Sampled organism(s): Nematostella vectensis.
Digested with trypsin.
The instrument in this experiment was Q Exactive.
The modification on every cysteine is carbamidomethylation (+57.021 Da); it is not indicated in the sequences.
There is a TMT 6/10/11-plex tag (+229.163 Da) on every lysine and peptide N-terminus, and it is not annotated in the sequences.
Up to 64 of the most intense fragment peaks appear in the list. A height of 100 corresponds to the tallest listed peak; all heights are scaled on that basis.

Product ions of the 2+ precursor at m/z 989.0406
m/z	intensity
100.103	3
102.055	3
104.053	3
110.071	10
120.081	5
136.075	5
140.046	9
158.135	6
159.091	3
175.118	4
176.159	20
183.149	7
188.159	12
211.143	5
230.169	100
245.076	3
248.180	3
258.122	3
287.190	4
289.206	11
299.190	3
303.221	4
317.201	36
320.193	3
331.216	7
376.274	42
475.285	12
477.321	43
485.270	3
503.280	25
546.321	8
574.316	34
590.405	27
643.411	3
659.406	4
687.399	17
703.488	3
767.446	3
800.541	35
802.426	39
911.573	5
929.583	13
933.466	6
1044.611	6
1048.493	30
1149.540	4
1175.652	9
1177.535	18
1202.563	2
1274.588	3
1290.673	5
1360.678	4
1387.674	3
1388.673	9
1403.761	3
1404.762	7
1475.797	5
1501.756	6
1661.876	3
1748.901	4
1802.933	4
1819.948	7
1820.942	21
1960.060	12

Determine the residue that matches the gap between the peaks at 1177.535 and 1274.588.
Between the peaks lies a gap of 97.053, matching proline (P), for which the residue mass is 97.053.

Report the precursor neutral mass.
A neutral mass of 1976.067 Da follows from (m/z − 1.00728) × 2.

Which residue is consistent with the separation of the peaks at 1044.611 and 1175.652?
Between the peaks lies a gap of 131.041, matching methionine (M), for which the residue mass is 131.040.

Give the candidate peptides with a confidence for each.
#1 SWALDMDEPIITK (99%)

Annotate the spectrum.
mz,ion
376.27,y1
477.32,y2
590.41,y3
703.49,y4
800.54,y5
929.58,y6
1044.61,y7
1175.65,y8
1290.67,y9
1403.76,y10
317.20,b1
503.28,b2
574.32,b3
687.40,b4
802.43,b5
933.47,b6
1048.49,b7
1177.54,b8
1274.59,b9
1387.67,b10
911.57,y6-H2O
485.27,b2-H2O
289.21,a1
475.29,a2
546.32,a3
659.41,a4
1149.54,a8
183.15,int(PI-CO)
211.14,int(PI)
245.08,int(DE)
258.12,int(WA)
102.06,imm(E)
104.05,imm(M)
159.09,imm(W)
230.17,cleaved tag

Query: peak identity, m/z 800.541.
m/z 800.541 is labelled y5, which refers to the last 5 residues (PIITK), charge 1+.